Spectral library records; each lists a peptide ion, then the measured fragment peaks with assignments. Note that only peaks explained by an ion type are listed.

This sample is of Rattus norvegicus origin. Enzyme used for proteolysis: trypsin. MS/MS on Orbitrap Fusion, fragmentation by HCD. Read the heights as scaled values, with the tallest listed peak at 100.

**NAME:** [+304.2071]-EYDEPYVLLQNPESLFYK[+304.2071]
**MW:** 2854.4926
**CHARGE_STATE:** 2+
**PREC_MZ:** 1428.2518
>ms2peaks
305.215/42 = intact tag
434.257/60 = b1
451.320/100 = y1
614.383/45 = y2
712.346/80 = b3
761.452/40 = y3
813.393/21 = a4
841.388/64 = b4
874.536/21 = y4
1101.505/40 = b6
1187.659/27 = y7
1200.574/27 = b7
1201.579/29 = b7 isotope
Reliability: confident